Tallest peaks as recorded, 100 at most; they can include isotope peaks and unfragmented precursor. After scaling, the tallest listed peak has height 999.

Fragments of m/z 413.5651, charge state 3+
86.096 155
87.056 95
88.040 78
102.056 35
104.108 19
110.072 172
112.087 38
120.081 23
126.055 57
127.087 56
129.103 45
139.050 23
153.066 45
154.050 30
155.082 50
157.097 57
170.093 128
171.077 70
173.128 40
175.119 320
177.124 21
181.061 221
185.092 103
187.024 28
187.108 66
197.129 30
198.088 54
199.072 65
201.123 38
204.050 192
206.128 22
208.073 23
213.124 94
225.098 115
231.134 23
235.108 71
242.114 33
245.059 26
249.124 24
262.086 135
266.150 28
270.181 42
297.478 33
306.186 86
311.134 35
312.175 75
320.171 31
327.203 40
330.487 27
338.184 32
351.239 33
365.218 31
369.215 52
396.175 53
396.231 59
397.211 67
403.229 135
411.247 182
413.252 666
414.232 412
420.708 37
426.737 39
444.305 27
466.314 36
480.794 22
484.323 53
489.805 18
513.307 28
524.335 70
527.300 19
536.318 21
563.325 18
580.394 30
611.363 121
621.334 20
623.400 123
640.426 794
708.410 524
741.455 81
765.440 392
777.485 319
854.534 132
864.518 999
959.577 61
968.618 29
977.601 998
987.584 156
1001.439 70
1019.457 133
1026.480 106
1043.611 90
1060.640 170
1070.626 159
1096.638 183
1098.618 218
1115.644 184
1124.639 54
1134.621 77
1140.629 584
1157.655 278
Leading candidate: NM[Oxidation]LSHPVIRR
Confidence in the match: secure
Runners-up: none in contention
Mods: oxidation on M2; Elemental formula: C52H91N19O14S; Theoretical neutral mass: 1237.6714 Da; Error: +1.7 ppm; Bond coverage: 7 of 9; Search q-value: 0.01; Protein: E3 ubiquitin-protein ligase HUWE1 (HUWE1, Q7Z6Z7); Position in protein: 3436-3445; Protein's organism: Homo sapiens; Measured neutral mass: 1237.673 Da; Order not fixed by the main ion series: P6-V7, I8-R9
Labelled peaks: {"86.10": "L/I immonium", "87.06": "a1", "110.07": "H immonium", "112.09": "R-NH3 immonium", "175.12": "y1", "198.09": "b2-CH4SO", "245.06": "b2-NH3", "262.09": "b2", "320.17": "int. LSH-H2O", "338.18": "int. LSH", "444.31": "y3", "466.31": "int. PVIR", "480.79": "y8-NH3^2+", "623.40": "y5-NH3", "640.43": "y5", "777.49": "y6", "864.52": "y7", "977.60": "y8", "1060.64": "y9-CH4SO", "1124.64": "y9"}

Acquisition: Sample organism: Homo sapiens. Conditions of this sample: extract: MHC class I immunoprecipitated peptides. These peptides were analyzed without prior protease digestion. MS instrument: orbitrap.